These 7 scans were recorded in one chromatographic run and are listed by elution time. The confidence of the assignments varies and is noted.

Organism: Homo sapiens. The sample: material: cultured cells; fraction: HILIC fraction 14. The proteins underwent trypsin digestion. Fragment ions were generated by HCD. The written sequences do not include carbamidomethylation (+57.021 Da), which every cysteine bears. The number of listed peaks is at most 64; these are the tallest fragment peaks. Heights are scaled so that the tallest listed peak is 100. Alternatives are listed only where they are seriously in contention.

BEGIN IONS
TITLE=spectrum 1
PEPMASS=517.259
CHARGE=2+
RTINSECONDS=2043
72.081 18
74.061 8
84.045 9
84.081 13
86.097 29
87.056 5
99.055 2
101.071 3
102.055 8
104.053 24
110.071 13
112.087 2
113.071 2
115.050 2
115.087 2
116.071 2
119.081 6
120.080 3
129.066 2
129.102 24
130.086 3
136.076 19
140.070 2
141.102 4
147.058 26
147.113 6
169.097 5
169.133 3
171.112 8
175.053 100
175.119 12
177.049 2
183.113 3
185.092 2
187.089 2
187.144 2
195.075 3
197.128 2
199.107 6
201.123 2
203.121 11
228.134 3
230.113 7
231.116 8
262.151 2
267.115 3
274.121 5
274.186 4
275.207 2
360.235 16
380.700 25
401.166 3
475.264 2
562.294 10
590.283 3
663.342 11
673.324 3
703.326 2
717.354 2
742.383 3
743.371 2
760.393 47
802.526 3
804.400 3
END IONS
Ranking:
1. (+43.01)-MVPTSDKGR | 99%
Modifications: carbamylation on the N-terminus | Bonds covered: 7 of 8
Annotation: immonium V = 72.081; immonium T = 74.061; immonium K-NH3 = 84.081; immonium M = 104.053; immonium R-NH3 = 112.087; a1 = 147.058; int. VP-CO = 169.133; int. PT-CO = 171.112; b1 = 175.053; y1 = 175.119; int. VP = 197.128; int. PT = 199.107; b2 = 274.121; y3 = 360.235; y7++ = 380.700; int. PTSD = 401.166; y4 = 475.264; y5 = 562.294; y6 = 663.342; y7-H2O = 742.383; y7-NH3 = 743.371; y7 = 760.393

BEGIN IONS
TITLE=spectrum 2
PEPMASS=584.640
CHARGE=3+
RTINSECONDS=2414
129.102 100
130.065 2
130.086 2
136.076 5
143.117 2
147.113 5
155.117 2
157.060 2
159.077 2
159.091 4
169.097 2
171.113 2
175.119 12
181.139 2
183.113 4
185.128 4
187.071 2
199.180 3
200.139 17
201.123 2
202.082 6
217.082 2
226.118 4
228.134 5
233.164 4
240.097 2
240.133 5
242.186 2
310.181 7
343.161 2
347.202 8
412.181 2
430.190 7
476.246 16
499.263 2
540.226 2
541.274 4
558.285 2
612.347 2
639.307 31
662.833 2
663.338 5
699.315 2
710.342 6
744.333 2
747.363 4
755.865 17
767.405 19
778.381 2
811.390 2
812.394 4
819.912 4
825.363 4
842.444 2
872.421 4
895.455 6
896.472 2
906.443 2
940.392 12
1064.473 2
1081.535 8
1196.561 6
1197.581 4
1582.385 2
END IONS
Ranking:
1. IKGEKDWQKYETAR | 99%
Modifications: none | Bonds covered: 11 of 13
Annotation: immonium Y = 136.076; immonium W = 159.091; y1 = 175.119; b2 = 242.186; y3 = 347.202; int. GEKD = 430.190; y4 = 476.246; y8++ = 541.274; y5 = 639.307; y10++ = 662.833; y12-NH3++ = 747.363; y12++ = 755.865; y6 = 767.405; y13-NH3++ = 811.390; y13++ = 819.912; y7 = 895.455; y8 = 1081.535; y9 = 1196.561

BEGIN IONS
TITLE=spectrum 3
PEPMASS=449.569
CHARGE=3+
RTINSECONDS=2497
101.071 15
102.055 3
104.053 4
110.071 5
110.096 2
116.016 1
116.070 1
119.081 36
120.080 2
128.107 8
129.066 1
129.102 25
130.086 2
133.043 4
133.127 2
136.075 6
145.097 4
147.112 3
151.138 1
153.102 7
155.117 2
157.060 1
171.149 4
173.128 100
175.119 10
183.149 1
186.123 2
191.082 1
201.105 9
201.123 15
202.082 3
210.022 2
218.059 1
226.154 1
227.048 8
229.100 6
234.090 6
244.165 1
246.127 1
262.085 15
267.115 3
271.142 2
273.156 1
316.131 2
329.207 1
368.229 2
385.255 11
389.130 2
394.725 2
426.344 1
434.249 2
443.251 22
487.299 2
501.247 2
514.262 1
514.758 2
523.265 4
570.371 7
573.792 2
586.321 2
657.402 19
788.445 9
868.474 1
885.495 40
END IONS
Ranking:
1. TVTCPMSGKPLR | 99%
Modifications: only the fixed ones | Bonds covered: 8 of 11
Annotation: immonium M = 104.053; immonium C(cam) = 133.043; a2 = 173.128; y1 = 175.119; int. GK = 186.123; int. PM-CO = 201.105; b2 = 201.123; int. KP = 226.154; int. PM = 229.100; int. TC-CO = 234.090; int. TC = 262.085; int. SGK = 273.156; int. PMS = 316.131; y6++ = 329.207; y3-NH3 = 368.229; y3 = 385.255; int. CPM = 389.130; y7++ = 394.725; y8-H2O++ = 434.249; y8++ = 443.251; int. PMSGK = 501.247; y9-H2O++ = 514.262; y9-NH3++ = 514.758; y9++ = 523.265; y5 = 570.371; y10++ = 573.792; y6 = 657.402; y7 = 788.445; y8-NH3 = 868.474; y8 = 885.495

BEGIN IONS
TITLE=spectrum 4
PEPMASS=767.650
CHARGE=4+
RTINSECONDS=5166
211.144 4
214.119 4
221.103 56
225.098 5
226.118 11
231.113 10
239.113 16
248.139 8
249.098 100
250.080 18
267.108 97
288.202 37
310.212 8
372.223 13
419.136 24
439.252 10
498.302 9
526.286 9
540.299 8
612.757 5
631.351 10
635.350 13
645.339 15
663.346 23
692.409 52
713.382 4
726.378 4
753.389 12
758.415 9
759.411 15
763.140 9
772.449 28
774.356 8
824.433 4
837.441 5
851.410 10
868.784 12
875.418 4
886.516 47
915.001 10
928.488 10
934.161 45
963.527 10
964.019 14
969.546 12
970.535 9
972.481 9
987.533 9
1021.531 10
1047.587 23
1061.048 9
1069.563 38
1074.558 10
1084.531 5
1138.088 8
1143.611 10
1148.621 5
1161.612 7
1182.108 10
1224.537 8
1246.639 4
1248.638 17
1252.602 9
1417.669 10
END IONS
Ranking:
1. EHPVIESHPDNALEDLRLDKPFPELR as its M+1 isotope | 90%
Modifications: none | Bonds covered: 9 of 25
Annotation: int. SH = 225.098; a2 = 239.113; b2-H2O = 249.098; b2 = 267.108; y2 = 288.202; int. PVI = 310.212; int. PVIE = 439.252; int. DLRL = 498.302; int. PVIES = 526.286; int. PVIESH = 663.346; y11++ = 692.409; y18+++ = 713.382; y6 = 758.415; y6 13C = 759.411; precursor-NH3++++ = 763.140; y22+++ = 868.784; y7 = 886.516; y24+++ = 934.161; y16++ = 963.527; y18-NH3++ = 1061.048; y18++ = 1069.563; y19++ = 1138.088

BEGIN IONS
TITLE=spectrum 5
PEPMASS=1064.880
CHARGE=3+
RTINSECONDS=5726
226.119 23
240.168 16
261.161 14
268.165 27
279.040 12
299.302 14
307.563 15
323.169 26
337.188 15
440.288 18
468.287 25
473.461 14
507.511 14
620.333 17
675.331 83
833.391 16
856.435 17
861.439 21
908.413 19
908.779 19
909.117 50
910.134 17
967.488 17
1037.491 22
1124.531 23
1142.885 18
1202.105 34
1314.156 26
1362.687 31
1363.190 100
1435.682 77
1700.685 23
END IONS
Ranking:
1. LGPISPPQPPSVSAWN(+0.98)KPLTSFGSAPSSEGAK | 80%
2. LGPISPPQ(+0.98)PPSVSAWNKPLTSFGSAPSSEGAK | 5%
Annotation, assuming the first: int. PQ = 226.119; a3 = 240.168; b3 = 268.165; int. PPQ = 323.169; a5 = 440.288; b5 = 468.287; y7 = 675.331; y9 = 833.391; y11 = 1037.491; y12 = 1124.531; y24++ = 1202.105; y27++ = 1363.190; y15 = 1435.682

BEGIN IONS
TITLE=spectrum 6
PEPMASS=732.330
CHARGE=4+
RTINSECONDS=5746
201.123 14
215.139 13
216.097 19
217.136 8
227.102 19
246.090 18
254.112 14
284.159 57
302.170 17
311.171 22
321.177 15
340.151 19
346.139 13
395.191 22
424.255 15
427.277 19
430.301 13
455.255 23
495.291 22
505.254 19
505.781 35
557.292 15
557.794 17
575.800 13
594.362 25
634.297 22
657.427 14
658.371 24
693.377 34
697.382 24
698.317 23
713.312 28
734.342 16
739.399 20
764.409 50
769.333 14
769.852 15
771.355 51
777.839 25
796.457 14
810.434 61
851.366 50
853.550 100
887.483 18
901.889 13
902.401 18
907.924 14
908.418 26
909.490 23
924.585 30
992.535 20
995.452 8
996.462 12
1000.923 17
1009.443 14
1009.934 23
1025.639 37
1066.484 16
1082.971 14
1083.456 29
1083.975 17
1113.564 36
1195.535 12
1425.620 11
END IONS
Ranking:
1. STLMN(+0.98)TLFNTTFETEEASHHEACVR | 65%
2. STLMNTLFN(+0.98)TTFETEEASHHEACVR | 30%
Annotation, assuming the first: b3-H2O = 284.159; b3 = 302.170; y4 = 505.254; y5 = 634.297; y12++ = 713.312; y6 = 771.355; y13++ = 777.839; y14++ = 851.366; y15++ = 901.889; y7 = 908.418; y8 = 995.452; y17-NH3++ = 1000.923; y17++ = 1009.443; y9 = 1066.484; y18++ = 1082.971; y10 = 1195.535; y12 = 1425.620

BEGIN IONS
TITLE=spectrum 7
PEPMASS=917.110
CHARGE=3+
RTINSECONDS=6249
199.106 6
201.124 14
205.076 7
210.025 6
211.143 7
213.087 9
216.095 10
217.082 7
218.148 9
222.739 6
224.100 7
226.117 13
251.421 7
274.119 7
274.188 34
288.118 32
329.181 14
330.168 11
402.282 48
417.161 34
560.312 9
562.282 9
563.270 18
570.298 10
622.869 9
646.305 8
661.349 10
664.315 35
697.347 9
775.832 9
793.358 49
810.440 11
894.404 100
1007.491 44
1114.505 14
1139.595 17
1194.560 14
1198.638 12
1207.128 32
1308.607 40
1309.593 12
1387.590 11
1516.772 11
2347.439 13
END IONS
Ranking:
1. SAEEPQEKVDLTLDWLTETSEEAK as its M+1 isotope | 85%
Modifications: none | Bonds covered: 9 of 23
Annotation: y2-NH3 = 201.124; int. SE = 217.082; y2 = 218.148; int. PQ = 226.117; b3 = 288.118; y3-H2O = 329.181; y3-NH3 = 330.168; b4 = 417.161; y5 = 563.270; y6-H2O = 646.305; y6 = 664.315; y7 = 793.358; y8 = 894.404; y9 = 1007.491; y11 = 1308.607